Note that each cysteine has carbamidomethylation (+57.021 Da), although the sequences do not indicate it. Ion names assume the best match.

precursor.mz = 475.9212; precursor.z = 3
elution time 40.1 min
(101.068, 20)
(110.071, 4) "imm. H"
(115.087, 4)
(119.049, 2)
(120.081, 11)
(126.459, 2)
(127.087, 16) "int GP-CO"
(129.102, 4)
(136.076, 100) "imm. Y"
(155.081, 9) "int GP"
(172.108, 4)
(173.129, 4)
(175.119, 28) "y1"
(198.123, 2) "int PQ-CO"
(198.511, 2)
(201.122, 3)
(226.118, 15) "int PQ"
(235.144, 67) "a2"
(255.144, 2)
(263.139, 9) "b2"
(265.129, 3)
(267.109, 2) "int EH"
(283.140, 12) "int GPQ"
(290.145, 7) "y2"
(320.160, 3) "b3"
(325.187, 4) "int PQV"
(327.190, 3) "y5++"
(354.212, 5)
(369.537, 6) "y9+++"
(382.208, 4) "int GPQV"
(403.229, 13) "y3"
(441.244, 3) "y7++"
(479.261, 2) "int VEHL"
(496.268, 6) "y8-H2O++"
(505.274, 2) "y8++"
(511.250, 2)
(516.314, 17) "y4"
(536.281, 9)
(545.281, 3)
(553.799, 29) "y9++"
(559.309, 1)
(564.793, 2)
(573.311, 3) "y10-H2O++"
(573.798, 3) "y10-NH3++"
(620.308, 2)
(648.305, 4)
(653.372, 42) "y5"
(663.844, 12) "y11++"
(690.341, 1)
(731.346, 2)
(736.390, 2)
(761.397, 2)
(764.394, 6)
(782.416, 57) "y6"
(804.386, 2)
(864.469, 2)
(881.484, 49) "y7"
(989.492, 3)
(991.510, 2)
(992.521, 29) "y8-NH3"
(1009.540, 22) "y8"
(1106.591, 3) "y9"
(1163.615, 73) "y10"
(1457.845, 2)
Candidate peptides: {"VYGPQVEHLIDR": "99%"}
Mods: none; Formula: C64H100N18O19; Precursor mass error: +0.4 ppm; Share of listed intensity explained: 85%; Backbone bonds with an ion: 11 of 11; Residues whose order the peaks leave open: none

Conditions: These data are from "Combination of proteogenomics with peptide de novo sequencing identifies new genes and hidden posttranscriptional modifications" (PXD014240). The sample was prepared from Sordaria macrospora. Sample details: strain: R19027 (wild type); genotype: wild type; genome: PRJNA391581; material: mycelium; time: 7 days; medium: BMM liquid medium; method: trypsin digestion, pH 8. Peptides were generated by digestion with trypsin.